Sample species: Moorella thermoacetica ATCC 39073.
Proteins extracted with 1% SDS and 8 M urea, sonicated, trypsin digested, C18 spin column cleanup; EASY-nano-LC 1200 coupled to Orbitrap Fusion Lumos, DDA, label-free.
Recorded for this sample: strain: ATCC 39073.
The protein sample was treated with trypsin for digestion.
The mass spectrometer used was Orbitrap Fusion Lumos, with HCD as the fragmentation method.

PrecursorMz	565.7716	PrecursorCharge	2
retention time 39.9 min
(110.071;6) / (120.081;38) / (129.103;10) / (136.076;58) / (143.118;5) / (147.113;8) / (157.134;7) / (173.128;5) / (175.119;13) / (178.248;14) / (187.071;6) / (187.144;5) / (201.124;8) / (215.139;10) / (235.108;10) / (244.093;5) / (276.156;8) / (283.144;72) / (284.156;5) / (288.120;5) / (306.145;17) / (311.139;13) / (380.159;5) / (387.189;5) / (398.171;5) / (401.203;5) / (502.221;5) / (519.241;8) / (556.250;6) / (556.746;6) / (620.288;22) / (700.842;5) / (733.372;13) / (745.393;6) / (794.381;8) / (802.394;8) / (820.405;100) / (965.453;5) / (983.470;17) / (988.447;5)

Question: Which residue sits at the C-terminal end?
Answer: Lysine, i.e. K.

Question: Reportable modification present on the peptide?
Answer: No modification to report.

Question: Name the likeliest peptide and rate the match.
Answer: FYSLTNEEK [high, 99%]

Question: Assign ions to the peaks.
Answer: 120.081 [imm(F)], 129.103 [y1-H2O+], 136.076 [imm(Y)], 147.113 [y1+], 173.128 [internal-SL-CO], 187.144 [internal-LT-CO], 201.124 [internal-SL], 215.139 [internal-LT], 244.093 [internal-NE], 276.156 [y2+], 283.144 [a2+], 311.139 [b2+], 380.159 [b3-H2O+], 387.189 [y3-H2O+], 398.171 [b3+], 519.241 [y4+], 620.288 [y5+], 733.372 [y6+], 802.394 [y7-H2O+], 820.405 [y7+], 965.453 [y8-H2O+], 983.470 [y8+]

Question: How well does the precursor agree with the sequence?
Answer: That is an error of -0.4 ppm, since the calculated m/z is 565.7719.

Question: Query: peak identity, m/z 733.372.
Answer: The peak at m/z 733.372 comes from y6+, that is, the last 6 residues (LTNEEK), charge 1+.